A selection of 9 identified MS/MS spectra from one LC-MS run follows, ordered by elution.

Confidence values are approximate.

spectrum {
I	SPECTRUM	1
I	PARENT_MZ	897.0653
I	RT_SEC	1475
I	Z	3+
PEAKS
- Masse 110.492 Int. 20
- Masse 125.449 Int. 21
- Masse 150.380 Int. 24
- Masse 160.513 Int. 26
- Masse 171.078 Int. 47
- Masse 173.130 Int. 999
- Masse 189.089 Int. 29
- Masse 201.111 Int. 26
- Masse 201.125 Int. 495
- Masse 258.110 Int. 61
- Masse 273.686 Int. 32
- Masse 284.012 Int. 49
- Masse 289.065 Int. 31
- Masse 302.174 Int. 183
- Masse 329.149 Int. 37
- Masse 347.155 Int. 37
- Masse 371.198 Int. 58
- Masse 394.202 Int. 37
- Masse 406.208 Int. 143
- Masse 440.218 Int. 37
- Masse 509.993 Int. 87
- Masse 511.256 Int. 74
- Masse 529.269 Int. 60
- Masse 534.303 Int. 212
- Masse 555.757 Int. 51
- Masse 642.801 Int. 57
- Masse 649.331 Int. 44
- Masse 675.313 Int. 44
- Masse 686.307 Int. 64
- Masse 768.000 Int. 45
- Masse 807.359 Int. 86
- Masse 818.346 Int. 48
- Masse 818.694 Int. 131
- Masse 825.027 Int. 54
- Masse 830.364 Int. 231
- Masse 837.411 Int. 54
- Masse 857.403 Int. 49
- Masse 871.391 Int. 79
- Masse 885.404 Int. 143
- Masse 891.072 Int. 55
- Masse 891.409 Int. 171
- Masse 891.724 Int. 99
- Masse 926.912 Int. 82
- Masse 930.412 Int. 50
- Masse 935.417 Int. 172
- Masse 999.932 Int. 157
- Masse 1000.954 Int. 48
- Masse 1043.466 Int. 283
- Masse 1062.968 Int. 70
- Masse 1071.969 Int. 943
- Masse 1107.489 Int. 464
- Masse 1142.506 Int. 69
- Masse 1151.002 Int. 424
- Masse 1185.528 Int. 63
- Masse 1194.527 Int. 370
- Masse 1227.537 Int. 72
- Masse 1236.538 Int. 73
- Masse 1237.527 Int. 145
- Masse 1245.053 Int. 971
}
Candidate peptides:
#1 TVTSSAGSEQQNQSSSGSESTDKGSSR | 99%
Mods: none; Mass error: +1.3 ppm; Observed mass: 2688.174 Da
Peak identities: 171.078 -> int TS-H2O, 173.130 -> a2, 189.089 -> int TS, 201.125 -> b2, 258.110 -> int EQ, 302.174 -> b3, 371.198 -> b4-H2O, 406.208 -> y4, 529.269 -> b6-H2O, 534.303 -> y5, 555.757 -> y11(2+), 649.331 -> y6, 686.307 -> y14(2+), 807.359 -> y16(2+), 830.364 -> y25(3+), 837.411 -> y8, 871.391 -> y17(2+), 891.072 -> p-H2O(3+), 926.912 -> y18-NH3(2+), 935.417 -> y18(2+), 999.932 -> y19(2+), 1043.466 -> y20(2+), 1062.968 -> y21-H2O(2+), 1071.969 -> y21(2+), 1107.489 -> y22(2+), 1142.506 -> b23(2+), 1151.002 -> y23(2+), 1185.528 -> y24-H2O(2+), 1194.527 -> y24(2+), 1236.538 -> y25-NH3(2+), 1245.053 -> y25(2+)

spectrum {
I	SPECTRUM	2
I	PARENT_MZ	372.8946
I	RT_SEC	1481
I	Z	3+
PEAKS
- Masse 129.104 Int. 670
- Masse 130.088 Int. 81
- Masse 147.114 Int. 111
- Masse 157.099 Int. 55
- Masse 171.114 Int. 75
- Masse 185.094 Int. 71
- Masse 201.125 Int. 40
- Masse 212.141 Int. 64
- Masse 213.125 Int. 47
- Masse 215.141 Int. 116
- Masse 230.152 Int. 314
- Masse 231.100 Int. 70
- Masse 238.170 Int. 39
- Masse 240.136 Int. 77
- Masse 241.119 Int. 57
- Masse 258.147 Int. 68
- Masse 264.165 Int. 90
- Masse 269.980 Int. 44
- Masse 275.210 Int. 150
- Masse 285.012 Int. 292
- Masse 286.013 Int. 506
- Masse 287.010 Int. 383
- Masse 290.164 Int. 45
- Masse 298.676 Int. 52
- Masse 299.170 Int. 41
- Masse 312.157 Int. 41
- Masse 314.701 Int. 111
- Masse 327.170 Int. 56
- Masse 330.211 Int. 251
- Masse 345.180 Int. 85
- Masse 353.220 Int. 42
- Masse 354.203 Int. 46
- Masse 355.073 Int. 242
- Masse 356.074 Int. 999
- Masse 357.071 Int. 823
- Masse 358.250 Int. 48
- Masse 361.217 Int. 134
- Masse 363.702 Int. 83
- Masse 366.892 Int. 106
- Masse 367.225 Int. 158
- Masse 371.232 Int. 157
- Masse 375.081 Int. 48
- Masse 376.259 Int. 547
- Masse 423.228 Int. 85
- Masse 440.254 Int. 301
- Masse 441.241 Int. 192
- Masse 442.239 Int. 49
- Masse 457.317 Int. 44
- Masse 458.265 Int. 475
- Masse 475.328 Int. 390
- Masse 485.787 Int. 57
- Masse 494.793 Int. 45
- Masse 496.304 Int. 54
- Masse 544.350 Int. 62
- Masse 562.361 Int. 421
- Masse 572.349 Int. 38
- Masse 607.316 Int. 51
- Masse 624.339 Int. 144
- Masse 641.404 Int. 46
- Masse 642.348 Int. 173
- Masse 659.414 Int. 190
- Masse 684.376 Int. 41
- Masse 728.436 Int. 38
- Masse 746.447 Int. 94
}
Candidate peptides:
#1 KEISPSVTKK | 99%
Mods: none; Mass error: +6.2 ppm; Observed mass: 1115.662 Da
Peak identities: 129.104 -> y1-H2O, 130.088 -> y1-NH3, 147.114 -> y1, 157.099 -> int SP-CO, 185.094 -> int SP, 201.125 -> int IS, 230.152 -> a2, 238.170 -> y4(2+), 240.136 -> b2-H2O, 241.119 -> b2-NH3, 258.147 -> b2, 275.210 -> y2, 330.211 -> y6(2+), 353.220 -> b3-H2O, 354.203 -> b3-NH3, 358.250 -> y3-H2O, 366.892 -> p-H2O(3+), 371.232 -> b3, 376.259 -> y3, 440.254 -> b4-H2O, 441.241 -> b4-NH3, 457.317 -> y4-H2O, 458.265 -> b4, 475.328 -> y4, 485.787 -> b9(2+), 494.793 -> y9(2+), 544.350 -> y5-H2O, 562.361 -> y5, 624.339 -> b6-H2O, 641.404 -> y6-H2O, 642.348 -> b6, 659.414 -> y6, 728.436 -> y7-H2O, 746.447 -> y7

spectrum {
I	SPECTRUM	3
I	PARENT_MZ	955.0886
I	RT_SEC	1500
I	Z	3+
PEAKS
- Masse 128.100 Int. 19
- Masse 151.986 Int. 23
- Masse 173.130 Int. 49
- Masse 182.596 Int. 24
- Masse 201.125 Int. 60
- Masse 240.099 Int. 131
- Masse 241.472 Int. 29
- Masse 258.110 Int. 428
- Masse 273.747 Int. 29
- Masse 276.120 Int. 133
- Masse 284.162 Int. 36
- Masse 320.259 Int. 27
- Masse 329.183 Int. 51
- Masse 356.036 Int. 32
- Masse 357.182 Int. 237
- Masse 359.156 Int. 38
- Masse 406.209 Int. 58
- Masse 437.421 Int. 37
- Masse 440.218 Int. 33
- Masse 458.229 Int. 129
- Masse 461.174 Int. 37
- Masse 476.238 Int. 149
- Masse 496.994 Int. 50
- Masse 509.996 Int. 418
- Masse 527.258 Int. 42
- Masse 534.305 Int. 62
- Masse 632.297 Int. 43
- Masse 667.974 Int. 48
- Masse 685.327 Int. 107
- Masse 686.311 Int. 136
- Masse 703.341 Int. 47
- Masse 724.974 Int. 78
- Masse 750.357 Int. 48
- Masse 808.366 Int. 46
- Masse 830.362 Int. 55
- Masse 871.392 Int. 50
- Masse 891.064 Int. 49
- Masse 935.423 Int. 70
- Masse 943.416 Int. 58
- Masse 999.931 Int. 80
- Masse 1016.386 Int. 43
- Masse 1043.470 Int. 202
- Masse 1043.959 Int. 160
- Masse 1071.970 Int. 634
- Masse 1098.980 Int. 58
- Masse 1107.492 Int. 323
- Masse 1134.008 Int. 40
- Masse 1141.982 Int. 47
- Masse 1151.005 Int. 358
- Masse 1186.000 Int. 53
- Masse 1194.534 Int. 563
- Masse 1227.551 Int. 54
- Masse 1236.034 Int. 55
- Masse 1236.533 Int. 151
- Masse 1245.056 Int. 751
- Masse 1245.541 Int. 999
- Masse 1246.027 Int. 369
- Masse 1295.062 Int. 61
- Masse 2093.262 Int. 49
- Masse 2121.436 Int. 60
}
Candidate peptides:
#1 SSTVTSSAGSEQQNQSSSGSESTDKGSSR | 90%
Mods: none; Mass error: +3.2 ppm; Observed mass: 2862.244 Da
Peak identities: 173.130 -> int TV-CO, 201.125 -> int TV, 258.110 -> b3-H2O, 276.120 -> b3, 357.182 -> b4-H2O, 406.209 -> y4, 458.229 -> b5-H2O, 476.238 -> b5, 534.305 -> y5, 632.297 -> b7-H2O, 686.311 -> y14(2+), 703.341 -> b8-H2O, 871.392 -> y17(2+), 935.423 -> y18(2+), 1043.470 -> y20(2+), 1071.970 -> y21(2+), 1098.980 -> y22-NH3(2+), 1107.492 -> y22(2+), 1151.005 -> y23(2+), 1186.000 -> y24-NH3(2+), 1194.534 -> y24(2+), 1236.034 -> y25-H2O(2+), 1236.533 -> y25-NH3(2+), 1245.056 -> y25(2+)

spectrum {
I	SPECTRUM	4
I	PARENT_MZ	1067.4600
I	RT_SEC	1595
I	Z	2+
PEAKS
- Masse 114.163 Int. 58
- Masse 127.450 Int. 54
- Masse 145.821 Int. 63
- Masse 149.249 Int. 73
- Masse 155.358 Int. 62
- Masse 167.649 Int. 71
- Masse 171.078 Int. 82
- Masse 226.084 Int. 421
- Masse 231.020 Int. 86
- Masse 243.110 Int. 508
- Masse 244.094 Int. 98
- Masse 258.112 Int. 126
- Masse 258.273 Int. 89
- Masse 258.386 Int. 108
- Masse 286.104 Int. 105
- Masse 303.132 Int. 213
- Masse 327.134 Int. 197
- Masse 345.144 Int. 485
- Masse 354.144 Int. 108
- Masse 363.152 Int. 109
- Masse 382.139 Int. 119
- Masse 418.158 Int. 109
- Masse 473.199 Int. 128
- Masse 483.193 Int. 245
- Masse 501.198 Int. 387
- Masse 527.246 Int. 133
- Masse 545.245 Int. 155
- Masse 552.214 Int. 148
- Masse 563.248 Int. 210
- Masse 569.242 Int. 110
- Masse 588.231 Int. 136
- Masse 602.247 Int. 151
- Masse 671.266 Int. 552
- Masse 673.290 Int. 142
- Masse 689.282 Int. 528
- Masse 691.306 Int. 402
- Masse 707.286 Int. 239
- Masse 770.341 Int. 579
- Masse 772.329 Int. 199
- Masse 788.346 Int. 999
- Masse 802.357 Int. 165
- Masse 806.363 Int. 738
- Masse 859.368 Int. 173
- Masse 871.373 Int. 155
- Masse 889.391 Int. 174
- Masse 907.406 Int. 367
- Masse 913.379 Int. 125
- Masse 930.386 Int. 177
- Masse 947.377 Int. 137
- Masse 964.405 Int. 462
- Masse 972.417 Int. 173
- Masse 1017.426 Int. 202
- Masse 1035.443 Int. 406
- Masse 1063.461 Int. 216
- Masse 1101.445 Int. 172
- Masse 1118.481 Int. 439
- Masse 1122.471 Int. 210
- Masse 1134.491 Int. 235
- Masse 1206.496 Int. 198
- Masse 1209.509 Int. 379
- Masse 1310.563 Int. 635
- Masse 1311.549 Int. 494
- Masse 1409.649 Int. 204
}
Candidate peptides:
#1 SSSTSSSTVTSSAGSEQQNQSS | 90%
Mods: none; Mass error: +5.3 ppm; Observed mass: 2132.905 Da
Peak identities: 244.094 -> b3-H2O, 303.132 -> y3-H2O, 345.144 -> b4-H2O, 363.152 -> b4, 418.158 -> y4-NH3, 563.248 -> y5, 673.290 -> y6-H2O, 691.306 -> y6, 707.286 -> b8-H2O, 806.363 -> b9-H2O, 907.406 -> b10-H2O, 947.377 -> y9-NH3, 964.405 -> y9, 1017.426 -> y10-H2O, 1035.443 -> y10, 1122.471 -> y11, 1209.509 -> y12, 1310.563 -> y13

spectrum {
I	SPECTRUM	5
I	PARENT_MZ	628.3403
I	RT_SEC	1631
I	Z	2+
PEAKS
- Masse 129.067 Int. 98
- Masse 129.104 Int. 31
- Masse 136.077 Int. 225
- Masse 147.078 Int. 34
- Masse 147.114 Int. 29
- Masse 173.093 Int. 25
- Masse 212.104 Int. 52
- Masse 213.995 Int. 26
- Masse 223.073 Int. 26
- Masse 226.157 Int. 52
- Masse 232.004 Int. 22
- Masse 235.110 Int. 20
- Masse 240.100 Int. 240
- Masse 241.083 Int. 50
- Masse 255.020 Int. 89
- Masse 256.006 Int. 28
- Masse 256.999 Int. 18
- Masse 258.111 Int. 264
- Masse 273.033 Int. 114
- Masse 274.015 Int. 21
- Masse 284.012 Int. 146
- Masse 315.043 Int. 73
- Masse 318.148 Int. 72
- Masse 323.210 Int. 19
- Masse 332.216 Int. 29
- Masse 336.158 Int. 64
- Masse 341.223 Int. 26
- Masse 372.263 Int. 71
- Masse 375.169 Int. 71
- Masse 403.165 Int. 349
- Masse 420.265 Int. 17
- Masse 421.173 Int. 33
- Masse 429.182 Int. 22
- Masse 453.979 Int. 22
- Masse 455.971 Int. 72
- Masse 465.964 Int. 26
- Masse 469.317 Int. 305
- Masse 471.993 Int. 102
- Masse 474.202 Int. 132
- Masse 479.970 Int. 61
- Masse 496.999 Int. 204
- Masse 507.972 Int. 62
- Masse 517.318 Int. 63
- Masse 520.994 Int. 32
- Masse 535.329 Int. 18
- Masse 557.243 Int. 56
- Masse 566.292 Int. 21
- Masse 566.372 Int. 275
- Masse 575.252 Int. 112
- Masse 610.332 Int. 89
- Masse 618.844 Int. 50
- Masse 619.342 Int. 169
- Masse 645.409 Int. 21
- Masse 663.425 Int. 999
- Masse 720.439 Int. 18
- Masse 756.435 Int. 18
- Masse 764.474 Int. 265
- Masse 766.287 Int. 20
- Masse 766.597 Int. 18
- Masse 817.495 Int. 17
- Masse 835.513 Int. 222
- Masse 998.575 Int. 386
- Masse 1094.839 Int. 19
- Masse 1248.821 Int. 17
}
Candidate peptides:
#1 Q[Deamidated]QYATPPPPKK | 90%
#2 QQ[Deamidated]YATPPPPKK | 10%
Mods: deamidation on Q1; Mass error: +4.1 ppm; Observed mass: 1254.666 Da
Peak identities, assuming the first: 129.104 -> y1-H2O, 136.077 -> imm Y, 147.114 -> y1, 173.093 -> int AT, 226.157 -> int PK, 235.110 -> int YA, 240.100 -> b2-H2O, 241.083 -> b2-NH3, 258.111 -> b2, 318.148 -> int YAT-H2O, 323.210 -> int PPK, 332.216 -> y6(2+), 336.158 -> int YAT, 372.263 -> y3, 403.165 -> b3-H2O, 420.265 -> int PPPK, 421.173 -> b3, 469.317 -> y4, 474.202 -> b4-H2O, 517.318 -> int PPPPK, 566.372 -> y5, 575.252 -> b5-H2O, 619.342 -> p-H2O(2+), 663.425 -> y6, 764.474 -> y7, 817.495 -> y8-H2O, 835.513 -> y8, 998.575 -> y9

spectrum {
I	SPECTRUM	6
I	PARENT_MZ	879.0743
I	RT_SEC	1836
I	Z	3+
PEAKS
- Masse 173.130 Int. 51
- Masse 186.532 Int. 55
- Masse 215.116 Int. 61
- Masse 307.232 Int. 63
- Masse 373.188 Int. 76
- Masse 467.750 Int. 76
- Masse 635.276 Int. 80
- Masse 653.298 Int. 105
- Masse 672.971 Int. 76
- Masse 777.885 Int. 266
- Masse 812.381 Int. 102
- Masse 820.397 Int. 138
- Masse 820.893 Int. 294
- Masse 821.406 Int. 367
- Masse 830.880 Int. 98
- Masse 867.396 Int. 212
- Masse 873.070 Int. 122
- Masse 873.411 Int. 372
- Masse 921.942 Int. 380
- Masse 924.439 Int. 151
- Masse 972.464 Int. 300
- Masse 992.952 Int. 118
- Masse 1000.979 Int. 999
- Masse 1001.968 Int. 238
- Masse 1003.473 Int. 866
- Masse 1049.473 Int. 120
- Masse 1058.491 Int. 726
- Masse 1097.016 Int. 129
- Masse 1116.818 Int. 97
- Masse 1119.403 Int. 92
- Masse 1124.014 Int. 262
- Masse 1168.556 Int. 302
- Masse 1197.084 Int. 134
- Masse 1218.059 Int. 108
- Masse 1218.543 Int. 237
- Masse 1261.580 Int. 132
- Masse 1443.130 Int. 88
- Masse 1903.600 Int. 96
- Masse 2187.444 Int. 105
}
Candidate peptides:
#1 ISSTMN[Deamidated]GTSNSPSGNHQSSFANRPR | 90%
Mods: deamidation on N6; Mass error: +6.4 ppm; Observed mass: 2634.201 Da
Peak identities: 173.130 -> a2, 467.750 -> y8(2+), 635.276 -> b6, 777.885 -> y14(2+), 821.406 -> y15(2+), 873.070 -> p-H2O(3+), 873.411 -> p-NH3(3+), 921.942 -> y17(2+), 972.464 -> y18(2+), 1000.979 -> y19(2+), 1058.491 -> y20(2+), 1124.014 -> y21(2+), 1218.059 -> y23(2+), 1261.580 -> y24(2+)

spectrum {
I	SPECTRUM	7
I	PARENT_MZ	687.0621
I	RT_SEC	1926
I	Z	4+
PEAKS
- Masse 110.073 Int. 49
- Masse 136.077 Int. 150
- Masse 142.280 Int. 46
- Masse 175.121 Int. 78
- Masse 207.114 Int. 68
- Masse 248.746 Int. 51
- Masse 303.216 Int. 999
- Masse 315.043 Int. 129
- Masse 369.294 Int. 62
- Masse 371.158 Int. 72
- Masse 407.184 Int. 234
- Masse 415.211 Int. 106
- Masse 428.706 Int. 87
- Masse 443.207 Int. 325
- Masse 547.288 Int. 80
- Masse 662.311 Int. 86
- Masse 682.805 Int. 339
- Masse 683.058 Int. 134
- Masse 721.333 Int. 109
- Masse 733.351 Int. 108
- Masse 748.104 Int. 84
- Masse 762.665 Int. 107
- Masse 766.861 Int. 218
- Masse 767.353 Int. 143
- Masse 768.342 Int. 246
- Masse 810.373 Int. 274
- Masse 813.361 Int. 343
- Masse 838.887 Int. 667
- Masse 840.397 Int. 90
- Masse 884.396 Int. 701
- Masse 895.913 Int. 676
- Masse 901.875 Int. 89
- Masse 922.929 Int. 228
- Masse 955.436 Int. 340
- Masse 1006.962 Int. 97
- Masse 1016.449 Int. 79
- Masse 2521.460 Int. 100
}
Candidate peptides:
#1 YAAHPSADAANGSNEDRGEVADEDKR | 90%
Mods: none; Mass error: +6.2 ppm; Observed mass: 2744.219 Da
Peak identities: 110.073 -> imm H, 136.077 -> imm Y, 175.121 -> y1, 207.114 -> a2, 303.216 -> y2, 371.158 -> int PSAD, 407.184 -> b8(2+), 415.211 -> a4, 443.207 -> b4, 547.288 -> y4, 662.311 -> y5, 682.805 -> p-NH3(4+), 683.058 -> p-NH3(4+) isotope, 733.351 -> y6, 766.861 -> y13(2+), 768.342 -> y22(3+), 810.373 -> y14(2+), 813.361 -> b8, 838.887 -> y15(2+), 884.396 -> b9, 895.913 -> y16(2+), 955.436 -> b10

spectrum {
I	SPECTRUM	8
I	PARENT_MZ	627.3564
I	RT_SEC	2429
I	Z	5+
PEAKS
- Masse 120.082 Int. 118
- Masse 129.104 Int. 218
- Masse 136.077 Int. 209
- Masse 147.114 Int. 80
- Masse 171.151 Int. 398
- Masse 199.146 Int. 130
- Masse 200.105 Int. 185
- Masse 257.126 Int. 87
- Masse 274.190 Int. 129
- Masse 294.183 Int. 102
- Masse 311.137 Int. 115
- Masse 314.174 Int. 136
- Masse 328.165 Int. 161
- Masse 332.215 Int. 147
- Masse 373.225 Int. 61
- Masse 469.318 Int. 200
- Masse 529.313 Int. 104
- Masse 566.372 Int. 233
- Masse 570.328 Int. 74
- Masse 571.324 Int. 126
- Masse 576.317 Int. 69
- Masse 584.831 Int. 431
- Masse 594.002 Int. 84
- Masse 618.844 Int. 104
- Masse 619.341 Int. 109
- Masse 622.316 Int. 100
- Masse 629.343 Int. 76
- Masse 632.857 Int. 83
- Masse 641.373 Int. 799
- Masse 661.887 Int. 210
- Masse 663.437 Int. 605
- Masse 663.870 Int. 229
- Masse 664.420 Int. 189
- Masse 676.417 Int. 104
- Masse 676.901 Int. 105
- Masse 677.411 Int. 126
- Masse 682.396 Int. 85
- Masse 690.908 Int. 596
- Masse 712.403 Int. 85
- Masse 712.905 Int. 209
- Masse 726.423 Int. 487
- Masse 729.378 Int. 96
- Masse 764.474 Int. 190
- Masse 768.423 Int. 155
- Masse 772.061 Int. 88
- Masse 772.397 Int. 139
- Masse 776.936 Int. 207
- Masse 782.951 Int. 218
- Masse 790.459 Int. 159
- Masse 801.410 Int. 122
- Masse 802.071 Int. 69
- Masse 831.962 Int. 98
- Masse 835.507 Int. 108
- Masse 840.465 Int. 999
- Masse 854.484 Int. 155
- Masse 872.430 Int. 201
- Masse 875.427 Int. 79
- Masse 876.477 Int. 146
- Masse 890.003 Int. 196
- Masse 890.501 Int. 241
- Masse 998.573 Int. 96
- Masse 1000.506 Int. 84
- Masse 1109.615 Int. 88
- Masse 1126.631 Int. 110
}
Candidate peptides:
#1 STRKPRINSQLVAQQVAQQYATPPPPKK with an M+1 precursor | 90%
Mods: none; Observed mass: 3131.746 Da (M+1 peak)
Peak identities: 129.104 -> y1-H2O, 136.077 -> imm Y, 147.114 -> y1, 200.105 -> int AQ, 257.126 -> int QQ, 328.165 -> b3-NH3, 332.215 -> y6(2+), 469.318 -> y4, 566.372 -> y5, 570.328 -> b5, 576.317 -> b10-NH3(2+), 584.831 -> b10(2+), 618.844 -> y11-H2O(2+), 619.341 -> y11-NH3(2+), 632.857 -> b11-NH3(2+), 641.373 -> b11(2+), 682.396 -> b12-NH3(2+), 690.908 -> b12(2+), 712.905 -> y13(2+), 726.423 -> b6, 764.474 -> y7, 768.423 -> y14-NH3(2+), 776.936 -> y14(2+), 790.459 -> b14(2+), 831.962 -> y15-H2O(2+), 835.507 -> y8, 854.484 -> b15(2+), 876.477 -> y16(2+), 998.573 -> y9, 1109.615 -> y10-NH3, 1126.631 -> y10

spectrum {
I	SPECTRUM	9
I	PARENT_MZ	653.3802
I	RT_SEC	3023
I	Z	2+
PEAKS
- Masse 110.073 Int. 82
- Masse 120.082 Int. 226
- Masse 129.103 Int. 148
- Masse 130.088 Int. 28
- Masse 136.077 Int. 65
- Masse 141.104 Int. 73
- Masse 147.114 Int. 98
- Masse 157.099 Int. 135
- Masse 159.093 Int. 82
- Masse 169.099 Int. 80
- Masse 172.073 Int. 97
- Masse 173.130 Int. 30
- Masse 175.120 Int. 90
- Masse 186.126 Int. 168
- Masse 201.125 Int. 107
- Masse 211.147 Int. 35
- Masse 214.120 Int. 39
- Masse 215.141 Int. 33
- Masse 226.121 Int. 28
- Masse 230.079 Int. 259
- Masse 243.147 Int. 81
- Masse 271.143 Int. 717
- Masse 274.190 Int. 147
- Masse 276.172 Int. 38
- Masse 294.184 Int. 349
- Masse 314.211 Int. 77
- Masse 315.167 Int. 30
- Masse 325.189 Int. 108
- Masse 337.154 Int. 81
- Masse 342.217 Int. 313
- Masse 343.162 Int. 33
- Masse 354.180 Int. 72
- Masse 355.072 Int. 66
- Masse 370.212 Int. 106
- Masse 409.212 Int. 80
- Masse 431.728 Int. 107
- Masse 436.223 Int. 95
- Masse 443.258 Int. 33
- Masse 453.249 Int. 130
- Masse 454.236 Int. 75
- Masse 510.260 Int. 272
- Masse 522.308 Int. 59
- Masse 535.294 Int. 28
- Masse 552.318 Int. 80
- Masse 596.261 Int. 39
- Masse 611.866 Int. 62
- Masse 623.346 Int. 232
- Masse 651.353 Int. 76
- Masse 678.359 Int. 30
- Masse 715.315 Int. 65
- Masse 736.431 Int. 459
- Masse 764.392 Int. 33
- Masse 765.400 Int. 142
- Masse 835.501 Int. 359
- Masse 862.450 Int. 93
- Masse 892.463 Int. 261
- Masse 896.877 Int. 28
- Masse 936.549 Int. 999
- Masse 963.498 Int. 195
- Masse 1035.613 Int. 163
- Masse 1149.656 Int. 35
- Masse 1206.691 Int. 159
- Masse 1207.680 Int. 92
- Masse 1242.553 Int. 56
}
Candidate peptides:
#1 VGNVTVIITDFK | 99%
Mods: none; Mass error: +9.1 ppm; Observed mass: 1304.746 Da
Peak identities: 120.082 -> imm F, 129.103 -> a2, 130.088 -> y1-NH3, 147.114 -> y1, 157.099 -> b2, 172.073 -> int GN, 173.130 -> int VT-CO, 186.126 -> int NV-CO, 201.125 -> int VT, 214.120 -> int NV, 215.141 -> int IT, 243.147 -> a3, 271.143 -> b3, 276.172 -> y2-H2O, 294.184 -> y2, 314.211 -> int TVI, 315.167 -> int NVT, 342.217 -> a4, 370.212 -> b4, 409.212 -> y3, 453.249 -> b5-H2O, 454.236 -> b5-NH3, 510.260 -> y4, 552.318 -> b6-H2O, 623.346 -> y5, 736.431 -> y6, 835.501 -> y7, 936.549 -> y8, 1035.613 -> y9, 1149.656 -> y10, 1206.691 -> y11

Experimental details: Source organism: Homo sapiens. For these spectra the fragmentation method was HCD.